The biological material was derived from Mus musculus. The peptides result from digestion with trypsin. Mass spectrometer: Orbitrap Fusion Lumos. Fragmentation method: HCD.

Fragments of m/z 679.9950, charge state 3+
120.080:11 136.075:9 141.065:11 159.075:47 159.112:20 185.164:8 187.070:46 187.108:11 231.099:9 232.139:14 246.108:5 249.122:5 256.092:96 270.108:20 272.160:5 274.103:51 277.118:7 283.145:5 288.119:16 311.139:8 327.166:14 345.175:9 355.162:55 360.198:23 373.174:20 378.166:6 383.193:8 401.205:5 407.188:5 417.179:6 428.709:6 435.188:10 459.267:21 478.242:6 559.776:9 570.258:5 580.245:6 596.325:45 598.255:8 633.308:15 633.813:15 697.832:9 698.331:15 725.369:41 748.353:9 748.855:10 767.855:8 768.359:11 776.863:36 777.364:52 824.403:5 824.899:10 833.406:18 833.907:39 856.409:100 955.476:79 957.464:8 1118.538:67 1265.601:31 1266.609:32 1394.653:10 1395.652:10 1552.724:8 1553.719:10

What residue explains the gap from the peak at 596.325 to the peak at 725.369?
The gap is 129.044, which matches glutamate (E), residue mass 129.043.

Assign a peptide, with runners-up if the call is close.
DASVIGTEFYVMEHVQGR - 99%

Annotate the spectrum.
immonium F at 120.080; immonium Y at 136.075; a2 at 159.075; internal-SV-CO at 159.112; b2 at 187.070; internal-SV at 187.108; internal-TE at 231.099; y2 at 232.139; a3 at 246.108; internal-EF-CO at 249.122; b3-H2O at 256.092; internal-GTE-H2O at 270.108; internal-IGT at 272.160; b3 at 274.103; internal-EF at 277.118; internal-FY-CO at 283.145; internal-GTE at 288.119; internal-FY at 311.139; a4 at 345.175; b4-H2O at 355.162; y3 at 360.198; b4 at 373.174; internal-TEF at 378.166; internal-IGTE at 401.205; y7++ at 428.709; internal-GTEF at 435.188; y4 at 459.267; y8++ at 478.242; y9++ at 559.776; y5 at 596.325; y10++ at 633.308; y10++ isotope at 633.813; y11++ at 697.832; y11++ isotope at 698.331; y6 at 725.369; y12++ at 748.353; y12++ isotope at 748.855; y13-H2O++ at 767.855; y13-H2O++ isotope at 768.359; y13++ at 776.863; y13++ isotope at 777.364; y14-H2O++ at 824.403; y14-NH3++ at 824.899; y14++ at 833.406; y7 at 856.409; y8 at 955.476; y9 at 1118.538; y10 at 1265.601; y10 isotope at 1266.609; y11 at 1394.653; y11 isotope at 1395.652; y13 at 1552.724; y13 isotope at 1553.719

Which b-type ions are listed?
b2, b3 and b4.

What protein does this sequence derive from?
Acyl-CoA dehydrogenase family member 11 (Acad11, Q80XL6), residues 108 to 125.